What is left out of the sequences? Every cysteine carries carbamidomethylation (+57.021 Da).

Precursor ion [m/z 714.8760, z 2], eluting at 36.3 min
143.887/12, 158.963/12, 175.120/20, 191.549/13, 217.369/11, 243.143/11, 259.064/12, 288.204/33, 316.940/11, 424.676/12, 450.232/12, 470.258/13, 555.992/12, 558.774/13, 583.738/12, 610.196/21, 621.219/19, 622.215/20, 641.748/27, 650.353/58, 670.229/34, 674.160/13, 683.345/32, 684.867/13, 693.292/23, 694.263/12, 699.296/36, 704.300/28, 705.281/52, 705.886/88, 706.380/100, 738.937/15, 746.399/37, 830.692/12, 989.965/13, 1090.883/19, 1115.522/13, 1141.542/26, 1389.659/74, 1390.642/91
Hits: {"EKRPGDISEELR": "probable"}
Formula: C59H101N19O22 | Matched intensity: 19% | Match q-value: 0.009 | Protein: Pre-mRNA-splicing factor sap145 (sap145, Q9UUI3) | Residues whose order the peaks leave open: K2-D6, I7-E10
Ion assignments: 175.120 -> y(1), 288.204 -> y(2), 650.353 -> y(11)++, 683.345 -> b(6), 746.399 -> y(6), 1141.542 -> b(10)

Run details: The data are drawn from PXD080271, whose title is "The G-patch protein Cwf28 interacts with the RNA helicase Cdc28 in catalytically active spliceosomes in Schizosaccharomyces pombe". Derived from Schizosaccharomyces pombe. The study asks which proteins associate with the essential fission yeast G-patch protein Cwf28, to place it within the spliceosome. Native Cwf28-containing complexes were isolated by tandem affinity purification from a TAP-tagged strain and identified by LC-MS/MS. Two biological replicates were each measured in technical duplicate, with no control pulldown. Sample conditions: strain: h- cwf28-TAP::KanMX4; genotype: Cwf28 C-terminally TAP-tagged; material: tandem affinity purification eluate from cells; treatment: bait: Cwf28-TAP; medium: YE + 5S, 32 °C; extract: tandem affinity purification, tryptic digest. Digestion enzyme: trypsin. Peptides were fragmented with HCD and the spectra were recorded on LTQ Orbitrap Elite.